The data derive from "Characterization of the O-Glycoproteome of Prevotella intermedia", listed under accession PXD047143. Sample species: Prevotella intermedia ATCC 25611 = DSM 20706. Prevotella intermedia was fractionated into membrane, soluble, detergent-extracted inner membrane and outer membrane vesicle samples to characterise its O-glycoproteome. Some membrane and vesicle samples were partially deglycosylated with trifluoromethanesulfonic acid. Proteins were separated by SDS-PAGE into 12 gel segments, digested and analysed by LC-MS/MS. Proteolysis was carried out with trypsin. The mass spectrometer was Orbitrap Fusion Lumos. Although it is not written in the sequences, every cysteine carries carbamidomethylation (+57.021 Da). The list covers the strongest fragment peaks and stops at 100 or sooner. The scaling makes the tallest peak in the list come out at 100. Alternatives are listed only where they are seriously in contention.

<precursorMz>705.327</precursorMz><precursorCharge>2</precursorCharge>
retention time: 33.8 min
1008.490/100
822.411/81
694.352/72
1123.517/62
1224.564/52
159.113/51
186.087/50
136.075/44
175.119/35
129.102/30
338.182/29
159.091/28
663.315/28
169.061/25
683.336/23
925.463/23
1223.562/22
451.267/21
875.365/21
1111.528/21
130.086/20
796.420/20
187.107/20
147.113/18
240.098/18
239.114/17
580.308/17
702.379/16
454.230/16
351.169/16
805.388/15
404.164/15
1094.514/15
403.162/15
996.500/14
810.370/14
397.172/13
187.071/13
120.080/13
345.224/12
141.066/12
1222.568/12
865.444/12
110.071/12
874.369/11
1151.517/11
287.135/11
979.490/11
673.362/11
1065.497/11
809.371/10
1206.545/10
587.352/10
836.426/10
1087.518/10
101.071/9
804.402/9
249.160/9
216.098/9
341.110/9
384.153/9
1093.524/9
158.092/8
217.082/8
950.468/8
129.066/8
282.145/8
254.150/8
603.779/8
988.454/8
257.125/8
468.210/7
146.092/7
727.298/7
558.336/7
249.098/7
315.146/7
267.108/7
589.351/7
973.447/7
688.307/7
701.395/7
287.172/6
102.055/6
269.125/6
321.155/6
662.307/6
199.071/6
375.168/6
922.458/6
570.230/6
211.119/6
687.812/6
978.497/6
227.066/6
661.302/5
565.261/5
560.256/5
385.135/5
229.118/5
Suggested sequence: ANTDWQNEIYR
ID confidence: almost certain
PTMs: none; Theoretical neutral mass: 1408.6371 Da; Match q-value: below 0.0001
Ion assignments: y1 +R = 175.119; y2 +Y = 338.182; y3 +I = 451.267; y4 +E = 580.308; y5 +N = 694.352; y6 +Q = 822.411; y7 +W = 1008.490; y8 +D = 1123.517; y9 +T = 1224.564; b2 +AN = 186.087; b3 +T = 287.135; y2-NH3 = 321.155; y6-H2O = 804.402; y6-NH3 = 805.388; y9-H2O = 1206.545; y9-H2O^2 = 603.779; b2-NH3 = 169.061; b3-H2O = 269.125; b4-H2O = 384.153; b4-NH3 = 385.135; b5-H2O = 570.230; a2 = 158.092; TD-H2O internal = 199.071; NT internal = 216.098; TD internal = 217.082; WQ internal = 315.146; TDW internal = 403.162; immonium Q = 101.071; immonium E = 102.055; immonium Y = 136.075; immonium W = 159.091
Probably mixed in: EGLDAELTQSGYK, 2+, precursor 705.84. Ions: y1 = 147.113; b2 = 187.071; y4 = 454.230; y6 = 683.336; y7 = 796.420; y8 = 925.463; y9 = 996.500; y10 = 1111.528